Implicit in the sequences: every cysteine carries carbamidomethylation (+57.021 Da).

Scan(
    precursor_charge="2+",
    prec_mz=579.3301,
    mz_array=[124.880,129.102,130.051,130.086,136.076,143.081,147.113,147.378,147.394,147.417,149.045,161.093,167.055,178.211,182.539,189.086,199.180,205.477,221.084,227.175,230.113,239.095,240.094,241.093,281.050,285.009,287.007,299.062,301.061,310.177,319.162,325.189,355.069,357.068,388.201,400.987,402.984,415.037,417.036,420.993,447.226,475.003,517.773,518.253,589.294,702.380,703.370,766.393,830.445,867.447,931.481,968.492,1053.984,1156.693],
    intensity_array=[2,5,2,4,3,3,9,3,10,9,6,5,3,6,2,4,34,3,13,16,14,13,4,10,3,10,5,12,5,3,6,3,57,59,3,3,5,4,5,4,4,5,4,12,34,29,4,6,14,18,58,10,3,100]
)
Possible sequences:
1) LLTQIAAQGDK	99%
Modified residues: none; Monoisotopic mass: 1156.6452 Da; Precursor mass error: +0.4 ppm; Bond coverage: 8 of 10; Protein match: Bifunctional glutamate/proline--tRNA ligase (LOC113498448, A0A7E5W0U1); Position in protein: 1032-1042; Protein's organism: Trichoplusia ni; Cleavage: one end was not made by the enzyme; Order not shown by the fragments: G9-D10
Annotated peaks:
m/z 931.481: y9
m/z 589.294: y6
m/z 199.180: a2
m/z 702.380: y7
m/z 227.175: b2
m/z 830.445: y8
m/z 518.253: y5
m/z 147.113: y1
m/z 319.162: y3
m/z 129.102: y1-H2O
m/z 447.226: y4
m/z 130.086: y1-NH3

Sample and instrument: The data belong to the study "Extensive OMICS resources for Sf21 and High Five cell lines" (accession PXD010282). Species in the dataset: Spodoptera frugiperda and Trichoplusia ni. Recorded for this sample: strain: High Five; material: cells; extract: tryptic peptides, high pH reversed-phase prefractionated; method: MaxQuant Andromeda peak list, HCD FTMS. Digest: trypsin. These are deconvoluted peaks, so an ion of higher charge, the precursor included, can appear at its 1+ m/z.